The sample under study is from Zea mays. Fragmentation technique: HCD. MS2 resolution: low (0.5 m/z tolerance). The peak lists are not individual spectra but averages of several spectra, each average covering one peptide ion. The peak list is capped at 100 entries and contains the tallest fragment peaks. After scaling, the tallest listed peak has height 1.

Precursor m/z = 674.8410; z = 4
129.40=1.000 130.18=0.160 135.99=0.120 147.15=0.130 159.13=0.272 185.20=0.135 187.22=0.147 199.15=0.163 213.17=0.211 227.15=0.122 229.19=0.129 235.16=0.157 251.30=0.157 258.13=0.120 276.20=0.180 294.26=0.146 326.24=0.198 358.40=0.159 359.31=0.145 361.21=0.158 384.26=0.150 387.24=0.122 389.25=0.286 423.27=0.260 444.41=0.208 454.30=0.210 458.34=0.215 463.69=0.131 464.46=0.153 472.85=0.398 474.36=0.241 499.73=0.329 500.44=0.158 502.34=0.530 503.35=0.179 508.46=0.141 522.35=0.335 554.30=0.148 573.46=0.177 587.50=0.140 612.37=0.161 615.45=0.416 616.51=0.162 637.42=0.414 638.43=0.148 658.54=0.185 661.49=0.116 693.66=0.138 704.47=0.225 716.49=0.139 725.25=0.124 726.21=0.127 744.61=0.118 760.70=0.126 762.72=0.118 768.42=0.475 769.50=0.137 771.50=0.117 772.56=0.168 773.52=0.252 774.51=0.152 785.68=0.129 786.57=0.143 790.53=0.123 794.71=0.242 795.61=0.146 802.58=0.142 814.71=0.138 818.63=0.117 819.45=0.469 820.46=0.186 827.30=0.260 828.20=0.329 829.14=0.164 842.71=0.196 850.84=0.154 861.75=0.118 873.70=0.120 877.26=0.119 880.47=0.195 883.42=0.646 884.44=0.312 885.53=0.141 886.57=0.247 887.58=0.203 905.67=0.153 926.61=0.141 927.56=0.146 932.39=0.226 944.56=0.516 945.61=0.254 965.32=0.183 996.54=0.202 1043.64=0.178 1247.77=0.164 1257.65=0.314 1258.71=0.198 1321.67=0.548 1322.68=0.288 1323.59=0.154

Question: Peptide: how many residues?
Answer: Peptide length = 25 residues.

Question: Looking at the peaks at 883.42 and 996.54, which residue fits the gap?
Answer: A gap of 113.12 fits leucine or isoleucine (L/I), residue mass 113.08.

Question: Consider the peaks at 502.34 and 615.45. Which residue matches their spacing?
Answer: Gap of 113.11 observed, consistent with residue mass 113.08 for leucine or isoleucine (L/I).

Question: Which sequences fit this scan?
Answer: PGPHLITGNGVGFKPDILDMDVM[Oxidation]EK
Estimated confidence: firm
Alternatives: n/a

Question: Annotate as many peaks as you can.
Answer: y1 = 147.15; y2 = 276.20; b4 = 389.25; y3 = 423.27; b9²⁺ = 444.41; b10²⁺ = 472.85; a5 = 474.36; b5 = 502.34; b5 M+1 = 503.35; y4 = 522.35; b6 = 615.45; b6 M+1 = 616.51; y5 = 637.42; y5 M+1 = 638.43; b7 = 716.49; y6 = 768.42; y6 M+1 = 769.50; b8 = 773.52; b8 M+1 = 774.51; b16²⁺ = 794.71; y15²⁺ = 877.26; y7 = 883.42; y7 M+1 = 884.44; y16²⁺ = 905.67; b10-NH3 = 927.56; b10 = 944.56; b10 M+1 = 945.61; b19²⁺ = 965.32; y8 = 996.54; b11 = 1043.64; b13 = 1247.77; y11 = 1321.67; y11 M+1 = 1322.68